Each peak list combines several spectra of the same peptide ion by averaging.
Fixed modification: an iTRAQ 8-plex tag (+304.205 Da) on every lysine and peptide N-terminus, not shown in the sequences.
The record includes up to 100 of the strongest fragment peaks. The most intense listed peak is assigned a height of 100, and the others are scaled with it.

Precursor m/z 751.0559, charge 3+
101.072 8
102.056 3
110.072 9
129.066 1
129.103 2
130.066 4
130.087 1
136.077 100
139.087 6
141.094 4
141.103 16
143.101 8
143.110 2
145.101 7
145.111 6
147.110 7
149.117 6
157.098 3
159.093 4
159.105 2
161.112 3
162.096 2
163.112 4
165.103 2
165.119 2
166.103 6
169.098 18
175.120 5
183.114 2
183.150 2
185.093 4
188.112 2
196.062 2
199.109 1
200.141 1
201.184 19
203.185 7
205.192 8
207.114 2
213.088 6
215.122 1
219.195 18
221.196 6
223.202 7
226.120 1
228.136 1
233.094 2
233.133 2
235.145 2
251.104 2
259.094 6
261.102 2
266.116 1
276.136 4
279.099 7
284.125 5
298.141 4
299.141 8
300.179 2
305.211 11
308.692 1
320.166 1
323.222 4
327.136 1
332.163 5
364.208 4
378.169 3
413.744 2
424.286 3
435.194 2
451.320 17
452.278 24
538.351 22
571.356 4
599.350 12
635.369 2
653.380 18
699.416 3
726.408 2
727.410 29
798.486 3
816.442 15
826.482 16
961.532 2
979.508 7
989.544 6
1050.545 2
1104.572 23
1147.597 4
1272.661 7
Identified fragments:
451.320 → y1+
538.351 → y2+
653.380 → y3+
816.442 → y4+
979.508 → y5+
1050.545 → y6+
1147.597 → y7+
452.278 → b1+
599.350 → b2+
727.410 → b3+
826.482 → b4+
989.544 → b5+
1104.572 → b6+
1272.661 → b8+
635.369 → y3-H2O+
424.286 → a1+
571.356 → a2+
699.416 → a3+
798.486 → a4+
141.103 → PA-CO internal
169.098 → PA internal
185.093 → DP-CO internal
200.141 → QV-CO internal
213.088 → DP internal
228.136 → QV internal
251.104 → YD-CO internal
276.136 → FQ internal
279.099 → YD internal
284.125 → DPA internal
299.141 → YY-CO internal
327.136 → YY internal
332.163 → PAY internal
378.169 → VYD internal
101.072 → Q immonium
136.077 → Y immonium
305.211 → whole tag
What it could be:
  FFQVYDPAYYDSK, probability 0.99
Mods: only the fixed ones; Chemical formula: C94[13C]14H151N21[15N]2O29; Intensity explained: 66%; Bond coverage: 12 of 12; From protein: NADH-quinone oxidoreductase subunit G (nuoG, P33602)

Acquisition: Organism of origin: Escherichia coli. The method of fragmentation was HCD.